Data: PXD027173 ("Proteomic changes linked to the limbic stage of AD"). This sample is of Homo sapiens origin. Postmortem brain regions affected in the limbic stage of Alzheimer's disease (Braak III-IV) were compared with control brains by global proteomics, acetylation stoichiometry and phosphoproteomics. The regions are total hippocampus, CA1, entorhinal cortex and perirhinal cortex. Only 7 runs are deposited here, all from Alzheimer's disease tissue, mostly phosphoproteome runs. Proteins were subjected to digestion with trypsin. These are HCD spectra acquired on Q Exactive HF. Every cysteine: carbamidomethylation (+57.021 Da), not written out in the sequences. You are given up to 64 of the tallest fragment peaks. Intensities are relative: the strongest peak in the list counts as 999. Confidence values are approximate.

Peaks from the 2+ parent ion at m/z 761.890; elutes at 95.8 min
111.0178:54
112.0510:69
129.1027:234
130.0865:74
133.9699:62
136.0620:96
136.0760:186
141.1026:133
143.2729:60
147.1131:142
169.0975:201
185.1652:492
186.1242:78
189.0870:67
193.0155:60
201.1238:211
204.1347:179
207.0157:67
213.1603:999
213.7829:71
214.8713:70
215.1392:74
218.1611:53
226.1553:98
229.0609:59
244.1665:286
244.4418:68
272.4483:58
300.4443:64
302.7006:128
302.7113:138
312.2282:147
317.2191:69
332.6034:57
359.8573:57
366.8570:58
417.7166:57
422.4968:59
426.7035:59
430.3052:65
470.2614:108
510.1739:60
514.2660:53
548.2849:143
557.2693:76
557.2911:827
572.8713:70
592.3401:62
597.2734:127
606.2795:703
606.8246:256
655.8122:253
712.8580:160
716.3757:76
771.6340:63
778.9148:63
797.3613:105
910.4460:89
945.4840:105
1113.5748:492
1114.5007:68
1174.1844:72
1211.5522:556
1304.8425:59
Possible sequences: {"LVVPATQCGS(ph)LIGK": "moderate", "LVVPAT(ph)QCGSLIGK": "very weak"}
These differ only in where the modification sits.
From protein: Poly(rC)-binding protein 1 (PCBP1, Q15365)
Species: Homo sapiens
Peak annotations for the leading candidate: {"y1 +K": 147.1131, "y2 +G": 204.1347, "y3 +I": 317.2191, "y4 +L": 430.3052, "y10": 1114.5007, "y11 +P": 1211.5522, "y11 2+": 606.2795, "y12 2+ +V": 655.8122, "b2 +LV": 213.1603, "b3 +V": 312.2282, "y1-H2O": 129.1027, "y1-NH3": 130.0865, "y2-H2O": 186.1242, "y7-H3PO4": 716.3757, "y9-H3PO4": 945.4840, "y11-H3PO4": 1113.5748, "y11-H3PO4 2+": 557.2911, "y11-H2O 2+": 597.2734, "y12-H3PO4 2+": 606.8246, "a2": 185.1652, "internal PA-CO": 141.1026, "internal PA": 169.0975}